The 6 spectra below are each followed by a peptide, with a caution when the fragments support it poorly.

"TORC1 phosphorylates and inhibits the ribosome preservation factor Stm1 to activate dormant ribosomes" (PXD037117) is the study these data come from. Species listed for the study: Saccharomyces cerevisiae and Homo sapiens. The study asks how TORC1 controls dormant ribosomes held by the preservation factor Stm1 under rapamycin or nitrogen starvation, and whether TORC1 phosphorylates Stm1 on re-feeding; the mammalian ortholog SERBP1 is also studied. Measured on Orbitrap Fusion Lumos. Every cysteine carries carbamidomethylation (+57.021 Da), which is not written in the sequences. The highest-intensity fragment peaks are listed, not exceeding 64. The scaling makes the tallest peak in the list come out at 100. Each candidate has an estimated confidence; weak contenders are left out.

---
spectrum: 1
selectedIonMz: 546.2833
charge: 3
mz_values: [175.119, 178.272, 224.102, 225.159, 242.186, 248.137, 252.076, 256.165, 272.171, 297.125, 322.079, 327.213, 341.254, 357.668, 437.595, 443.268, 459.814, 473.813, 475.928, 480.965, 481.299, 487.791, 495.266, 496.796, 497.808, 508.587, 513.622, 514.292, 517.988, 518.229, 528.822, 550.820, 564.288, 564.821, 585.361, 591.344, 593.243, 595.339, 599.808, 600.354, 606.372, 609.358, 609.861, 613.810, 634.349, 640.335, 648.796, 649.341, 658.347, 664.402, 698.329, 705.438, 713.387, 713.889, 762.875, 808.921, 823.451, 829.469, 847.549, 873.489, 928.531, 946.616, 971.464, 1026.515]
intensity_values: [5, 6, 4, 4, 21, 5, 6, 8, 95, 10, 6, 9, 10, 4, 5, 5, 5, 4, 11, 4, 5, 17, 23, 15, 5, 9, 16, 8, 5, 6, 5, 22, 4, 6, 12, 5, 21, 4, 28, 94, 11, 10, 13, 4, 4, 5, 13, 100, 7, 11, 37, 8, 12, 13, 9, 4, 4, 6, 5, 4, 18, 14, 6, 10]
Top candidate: LKVARPLS[Phospho]VPGS[Phospho]PR
Probability: 99%
PTMs: phosphorylation on S8 and phosphorylation on S12
Formula: C66H119N21O23P2
Share of listed intensity explained: 56%
Observed mass: 1635.828 Da
Peak labels: 649.341 -> y12-H3PO4++, 272.171 -> y2, 698.329 -> y12++, 599.808 -> y11-H3PO4++, 495.266 -> y5-H3PO4, 242.186 -> b2, 593.243 -> y5, 513.622 -> precursor-H3PO4+++, 946.616 -> b9-H3PO4, 648.796 -> y11++, 713.889 -> y13-H3PO4++ isotope, 713.387 -> y13-H3PO4++, 341.254 -> b3, 297.125 -> y5++, 508.587 -> y13+++, 327.213 -> internal-VAR, 514.292 -> b9-NH3++, 322.079 -> internal-PGS[Phospho], 971.464 -> y9-H3PO4, 847.549 -> b8-H3PO4, 175.119 -> y1, 248.137 -> y5-H3PO4++, 225.159 -> b2-NH3, 473.813 -> b9-H3PO4++, 634.349 -> b12-H3PO4++, 564.288 -> y10-H3PO4++

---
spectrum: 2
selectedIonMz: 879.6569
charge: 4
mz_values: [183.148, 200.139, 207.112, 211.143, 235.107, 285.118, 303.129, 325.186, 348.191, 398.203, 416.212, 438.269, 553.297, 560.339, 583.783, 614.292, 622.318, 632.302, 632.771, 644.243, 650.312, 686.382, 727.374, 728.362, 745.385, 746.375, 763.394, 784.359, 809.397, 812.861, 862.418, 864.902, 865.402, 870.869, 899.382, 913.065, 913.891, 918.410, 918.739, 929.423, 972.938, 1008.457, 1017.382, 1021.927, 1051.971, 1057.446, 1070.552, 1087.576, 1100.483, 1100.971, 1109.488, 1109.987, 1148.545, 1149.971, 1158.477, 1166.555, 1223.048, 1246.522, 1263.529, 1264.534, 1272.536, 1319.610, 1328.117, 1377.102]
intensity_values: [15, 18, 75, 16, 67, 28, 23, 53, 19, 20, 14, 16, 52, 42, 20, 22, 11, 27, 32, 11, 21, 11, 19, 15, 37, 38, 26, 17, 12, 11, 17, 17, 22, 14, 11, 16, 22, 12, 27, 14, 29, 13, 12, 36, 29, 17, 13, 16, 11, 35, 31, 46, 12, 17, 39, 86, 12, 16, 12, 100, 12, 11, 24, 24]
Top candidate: SFISNTLPLNIDSASESDNFVPHMDGS[Phospho]PSKTK
Probability: 98%
PTMs: phosphorylation on S27
Formula: C148H232N39O56PS
Share of listed intensity explained: 86%
Observed mass: 3514.598 Da
Peak labels: 1264.534 -> y11, 1166.555 -> y11-H3PO4, 207.112 -> a2, 235.107 -> b2, 325.186 -> internal-PLN, 553.297 -> internal-PLNID, 1109.987 -> y21-H3PO4++ isotope, 560.339 -> y5, 1158.477 -> y21++, 746.375 -> b7-NH3, 745.385 -> b7-H2O, 1021.927 -> y18++, 1100.971 -> y20++, 632.771 -> y11++, 1109.488 -> y21-H3PO4++, 1051.971 -> y20-H3PO4++, 972.938 -> y18-H3PO4++, 285.118 -> internal-SNT-H2O, 918.739 -> y25+++ isotope, 632.302 -> b6-H2O, 763.394 -> b7, 1377.102 -> y25++, 1328.117 -> y25-H3PO4++, 303.129 -> internal-SNT, 865.402 -> y16-H3PO4++ isotope, 913.891 -> y16++, 650.312 -> b6, 583.783 -> y11-H3PO4++, 348.191 -> b3, 1057.446 -> y19++, 784.359 -> y7, 1149.971 -> y21-NH3++, 864.902 -> y16-H3PO4++, 211.143 -> internal-LP, 1087.576 -> b10, 438.269 -> internal-LPLN, 1246.522 -> y11-H2O, 183.148 -> internal-LP-CO, 416.212 -> internal-ISNT, 929.423 -> y17-H3PO4++, 1008.457 -> y19-H3PO4++, 1070.552 -> b10-NH3, 918.410 -> y25+++, 1223.048 -> y23-H3PO4++, 1263.529 -> y23-NH3++, 899.382 -> y8, 812.861 -> y14++, 686.382 -> y7-H3PO4, 622.318 -> a6

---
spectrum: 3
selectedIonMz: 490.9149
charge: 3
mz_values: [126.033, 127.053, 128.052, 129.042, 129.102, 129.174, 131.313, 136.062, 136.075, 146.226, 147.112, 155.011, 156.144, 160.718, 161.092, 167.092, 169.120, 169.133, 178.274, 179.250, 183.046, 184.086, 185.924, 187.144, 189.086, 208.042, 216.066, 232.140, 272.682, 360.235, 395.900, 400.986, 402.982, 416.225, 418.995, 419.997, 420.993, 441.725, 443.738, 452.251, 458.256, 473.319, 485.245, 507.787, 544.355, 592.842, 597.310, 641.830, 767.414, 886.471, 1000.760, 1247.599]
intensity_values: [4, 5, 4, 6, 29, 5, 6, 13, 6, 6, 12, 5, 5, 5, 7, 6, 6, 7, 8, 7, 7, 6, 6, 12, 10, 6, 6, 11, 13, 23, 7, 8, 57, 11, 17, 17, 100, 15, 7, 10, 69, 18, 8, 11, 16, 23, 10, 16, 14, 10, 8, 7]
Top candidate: STGLKS[Phospho]ASDALKGR
Probability: 60%
Not ruled out: STGLKSAS[Phospho]DALKGR (35%)
Localization is not certain.
Observed mass: 1469.723 Da
Peak labels for the leading candidate: 458.256 -> precursor-H3PO4+++, 592.842 -> y12-H3PO4++, 360.235 -> y3, 473.319 -> y4, 641.830 -> y12++, 544.355 -> y5, 272.682 -> y5++, 507.787 -> y10-H3PO4++, 232.140 -> y2, 189.086 -> b2, 886.471 -> y9-H3PO4, 161.092 -> a2, 443.738 -> y9-H3PO4++

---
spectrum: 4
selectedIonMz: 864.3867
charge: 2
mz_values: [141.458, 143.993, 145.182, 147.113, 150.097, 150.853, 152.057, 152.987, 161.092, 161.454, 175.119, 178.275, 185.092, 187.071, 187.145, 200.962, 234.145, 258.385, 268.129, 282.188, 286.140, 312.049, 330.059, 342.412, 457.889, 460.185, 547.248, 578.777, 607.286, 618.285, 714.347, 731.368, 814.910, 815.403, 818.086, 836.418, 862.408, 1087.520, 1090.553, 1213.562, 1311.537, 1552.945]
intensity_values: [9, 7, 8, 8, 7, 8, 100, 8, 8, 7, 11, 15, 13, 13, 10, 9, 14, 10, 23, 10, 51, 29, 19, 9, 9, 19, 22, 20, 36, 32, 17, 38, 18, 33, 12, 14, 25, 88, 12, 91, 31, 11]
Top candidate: TTTIGS[Phospho]PQMLANEER
Probability: 99%
PTMs: phosphorylation on S6
Formula: C67H115N20O29PS
Share of listed intensity explained: 54%
Observed mass: 1726.759 Da
Peak labels: 1213.562 -> y11-H3PO4, 1087.520 -> y9, 286.140 -> b3-H2O, 731.368 -> y6, 607.286 -> y11-H3PO4++, 815.403 -> precursor-H3PO4++, 618.285 -> y5, 1311.537 -> y11, 862.408 -> y7, 547.248 -> y4, 578.777 -> y10-H3PO4++, 714.347 -> y6-NH3, 185.092 -> b2-H2O, 175.119 -> y1

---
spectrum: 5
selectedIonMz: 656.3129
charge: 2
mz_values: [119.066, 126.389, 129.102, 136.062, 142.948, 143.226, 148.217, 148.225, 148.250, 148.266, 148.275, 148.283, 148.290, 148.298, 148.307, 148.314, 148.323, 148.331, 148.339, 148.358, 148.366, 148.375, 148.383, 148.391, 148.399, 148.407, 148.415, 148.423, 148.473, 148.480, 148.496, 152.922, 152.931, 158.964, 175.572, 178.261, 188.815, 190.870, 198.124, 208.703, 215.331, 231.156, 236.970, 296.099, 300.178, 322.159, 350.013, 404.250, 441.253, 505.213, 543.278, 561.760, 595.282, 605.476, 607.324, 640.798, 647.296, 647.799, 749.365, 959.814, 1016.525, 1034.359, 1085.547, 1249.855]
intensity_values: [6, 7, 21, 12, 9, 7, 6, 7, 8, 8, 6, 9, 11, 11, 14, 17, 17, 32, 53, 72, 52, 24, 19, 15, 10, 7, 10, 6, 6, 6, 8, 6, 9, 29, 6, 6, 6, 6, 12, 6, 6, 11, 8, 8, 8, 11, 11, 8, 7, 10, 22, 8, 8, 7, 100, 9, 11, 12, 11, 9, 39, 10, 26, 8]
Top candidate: not identified
Observed mass: 1310.611 Da

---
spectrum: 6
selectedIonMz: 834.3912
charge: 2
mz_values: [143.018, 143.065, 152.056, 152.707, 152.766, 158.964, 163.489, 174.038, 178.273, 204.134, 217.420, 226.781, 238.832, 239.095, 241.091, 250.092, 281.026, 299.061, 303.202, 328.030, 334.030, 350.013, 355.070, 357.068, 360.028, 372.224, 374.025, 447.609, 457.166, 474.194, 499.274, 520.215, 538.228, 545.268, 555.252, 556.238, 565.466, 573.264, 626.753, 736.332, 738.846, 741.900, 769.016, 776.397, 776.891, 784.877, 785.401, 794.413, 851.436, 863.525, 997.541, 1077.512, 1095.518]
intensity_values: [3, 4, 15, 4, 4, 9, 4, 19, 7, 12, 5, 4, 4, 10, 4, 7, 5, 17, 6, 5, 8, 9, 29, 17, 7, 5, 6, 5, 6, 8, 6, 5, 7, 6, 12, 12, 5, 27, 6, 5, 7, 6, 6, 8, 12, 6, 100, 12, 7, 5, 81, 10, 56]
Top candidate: no reliable match
Observed mass: 1666.768 Da